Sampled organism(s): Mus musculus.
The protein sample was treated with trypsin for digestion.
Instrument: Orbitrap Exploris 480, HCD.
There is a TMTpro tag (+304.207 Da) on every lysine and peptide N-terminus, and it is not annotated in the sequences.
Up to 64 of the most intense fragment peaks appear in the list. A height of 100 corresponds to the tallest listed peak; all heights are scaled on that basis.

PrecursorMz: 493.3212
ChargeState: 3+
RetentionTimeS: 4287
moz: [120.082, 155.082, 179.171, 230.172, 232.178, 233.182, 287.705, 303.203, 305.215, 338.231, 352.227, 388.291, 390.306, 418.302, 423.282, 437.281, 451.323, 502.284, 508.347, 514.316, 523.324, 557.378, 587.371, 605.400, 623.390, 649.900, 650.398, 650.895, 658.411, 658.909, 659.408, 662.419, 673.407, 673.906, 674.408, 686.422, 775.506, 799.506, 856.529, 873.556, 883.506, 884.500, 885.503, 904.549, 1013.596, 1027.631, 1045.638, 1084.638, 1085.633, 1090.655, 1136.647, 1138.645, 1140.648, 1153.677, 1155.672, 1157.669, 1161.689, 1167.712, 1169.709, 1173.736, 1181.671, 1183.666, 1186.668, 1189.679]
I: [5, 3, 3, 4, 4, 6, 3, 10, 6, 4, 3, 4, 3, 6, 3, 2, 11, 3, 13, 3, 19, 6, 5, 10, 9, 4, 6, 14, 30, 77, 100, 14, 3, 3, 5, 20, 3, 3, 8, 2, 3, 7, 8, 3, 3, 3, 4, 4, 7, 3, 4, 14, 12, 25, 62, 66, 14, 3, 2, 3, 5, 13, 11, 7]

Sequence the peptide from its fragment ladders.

The precursor at m/z 493.3212, charge 3+, has a neutral mass of 1476.942 Da.

y series, C-terminal end first, starting from the mass of water plus a proton (19.018):
y1 451.323: +432.305 = K(+304.21)
y2 508.347: +57.024 = G
y3 605.400: +97.053 = P
y4 662.419: +57.019 = G
y5 775.506: +113.087 = L/I
y6 904.549: +129.043 = E
Going from the last y ion to the whole peptide (MH+): 573.40 = a gap that fits L/I + R, after taking off the terminal +304.21 (order open)

For the b series, read from the N-terminus and start from a proton (1.007):
b1 418.302: +417.295 = L/I with the terminal +304.21
b? 873.556: +455.254 = residues not identified by this step
b? 1027.631: +154.075 = a gap that fits G + P (order open)
What is left from the last b ion to MH+ less water: 432.31 = K(+304.21)

Joining the ladders at b 418.302 and y 904.549: 156.11 = R

Calculated mass 1476.927 Da; matched peptide LRELGPGK. Caveat: nothing in these steps tells L from I.

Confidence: 0.99
Ions assigned: 451.323 y1; 508.347 y2; 605.400 y3; 303.203 y3(2+); 662.419 y4; 775.506 y5; 904.549 y6; 418.302 b1; 287.705 b2(2+); 352.227 b3(2+); 873.556 b5; 437.281 b5(2+); 1027.631 b7; 514.316 b7(2+); 557.378 b2-NH3; 686.422 b3-NH3; 799.506 b4-NH3; 856.529 b5-NH3; 390.306 a1; 305.215 whole tag